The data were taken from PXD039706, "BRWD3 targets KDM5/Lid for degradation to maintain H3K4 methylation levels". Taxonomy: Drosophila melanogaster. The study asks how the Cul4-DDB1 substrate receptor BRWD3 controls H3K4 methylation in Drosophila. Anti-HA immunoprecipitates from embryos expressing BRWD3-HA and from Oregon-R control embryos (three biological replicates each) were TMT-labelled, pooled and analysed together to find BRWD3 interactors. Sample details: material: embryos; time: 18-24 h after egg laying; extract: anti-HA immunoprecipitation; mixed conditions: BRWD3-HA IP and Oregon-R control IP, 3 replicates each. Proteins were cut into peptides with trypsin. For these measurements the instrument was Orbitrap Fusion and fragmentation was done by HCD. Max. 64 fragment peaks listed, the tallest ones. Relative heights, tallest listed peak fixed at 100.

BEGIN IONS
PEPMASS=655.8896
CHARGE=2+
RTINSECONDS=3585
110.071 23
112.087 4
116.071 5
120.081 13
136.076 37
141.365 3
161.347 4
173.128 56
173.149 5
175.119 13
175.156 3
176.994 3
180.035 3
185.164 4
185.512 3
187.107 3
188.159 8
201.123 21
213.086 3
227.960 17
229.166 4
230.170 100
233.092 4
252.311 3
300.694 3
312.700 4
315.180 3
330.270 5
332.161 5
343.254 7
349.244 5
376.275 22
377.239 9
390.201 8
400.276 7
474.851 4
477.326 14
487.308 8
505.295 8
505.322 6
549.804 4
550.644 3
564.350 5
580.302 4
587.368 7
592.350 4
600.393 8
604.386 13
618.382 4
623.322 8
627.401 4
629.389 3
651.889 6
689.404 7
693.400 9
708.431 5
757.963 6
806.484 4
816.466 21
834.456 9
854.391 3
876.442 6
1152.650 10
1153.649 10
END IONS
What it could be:
1. (tmt)-FQLTDTK(tmt) | almost certain, 99%
Modifications: a TMT 6/10/11-plex tag on the N-terminus and a TMT 6/10/11-plex tag on K7
Molecular formula: C54[13C]8H101N11[15N]2O17
Calculated monoisotopic mass: 1309.7647 Da
Share of listed intensity explained: 32%
From protein: Transcription-associated protein 1 (Nipped-A, Q8I8U7)
Residues: 538-544
Taxon: Drosophila melanogaster
Residues the ladder does not order: none
Fragment matches:
376.28,y1
477.33,y2
592.35,y3
693.40,y4
806.48,y5
377.24,b1
505.30,b2
618.38,b3
834.46,b5
349.24,a1
120.08,imm(F)
230.17,tag ion